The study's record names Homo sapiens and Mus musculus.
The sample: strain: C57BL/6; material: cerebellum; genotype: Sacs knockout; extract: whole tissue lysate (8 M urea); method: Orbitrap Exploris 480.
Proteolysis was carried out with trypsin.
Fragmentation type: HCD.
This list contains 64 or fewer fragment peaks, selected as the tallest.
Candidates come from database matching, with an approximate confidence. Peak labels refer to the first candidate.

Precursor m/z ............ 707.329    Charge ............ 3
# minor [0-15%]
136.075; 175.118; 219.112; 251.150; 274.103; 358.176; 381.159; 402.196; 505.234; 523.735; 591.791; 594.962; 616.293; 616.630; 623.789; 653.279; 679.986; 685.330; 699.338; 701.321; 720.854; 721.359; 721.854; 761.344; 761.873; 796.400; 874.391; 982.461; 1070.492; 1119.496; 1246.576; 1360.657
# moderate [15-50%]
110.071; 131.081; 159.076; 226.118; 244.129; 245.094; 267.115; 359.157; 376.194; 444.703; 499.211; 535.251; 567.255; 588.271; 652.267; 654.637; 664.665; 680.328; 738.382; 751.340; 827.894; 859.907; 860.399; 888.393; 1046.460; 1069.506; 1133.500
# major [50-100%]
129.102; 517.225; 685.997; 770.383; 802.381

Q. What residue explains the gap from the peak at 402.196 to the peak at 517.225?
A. Gap: 115.029 | Match: aspartate (D) | Residue mass: 115.027

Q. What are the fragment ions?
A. 770.38 = y15-CH4SO++, 686.00 = p-CH4SO+++, 517.23 = b5, 802.38 = y15++, 244.13 = internal-DK, 1133.50 = y11, 110.07 = imm H, 131.08 = a2, 827.89 = y16-CH4SO++, 159.08 = b2, 680.33 = y13++, 751.34 = y7, 588.27 = y6-CH4SO, 652.27 = y6, 535.25 = y11-CH4SO++, 359.16 = internal-DKD, 567.26 = y11++, 444.70 = y8++, 1046.46 = y10, 376.19 = y4, 499.21 = b5-H2O, 654.64 = y18+++, 888.39 = y8, 859.91 = y16++, 245.09 = internal-PM[Oxidation], 1246.58 = y12, 685.33 = b13++, 402.20 = b4, 701.32 = p-H2O+++, 175.12 = y1, 982.46 = y10-CH4SO, 616.63 = y17+++ 13C, 874.39 = b8, 623.79 = y12++, 274.10 = b3, 591.79 = y12-CH4SO++, 616.29 = y17+++, 505.23 = y5, 381.16 = b7++, 523.74 = y10++, 358.18 = internal-PM[Oxidation]L

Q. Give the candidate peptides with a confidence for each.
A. SADKDPM[Oxidation]LLSGTHVM[Oxidation]EGSGR [secure, 99%]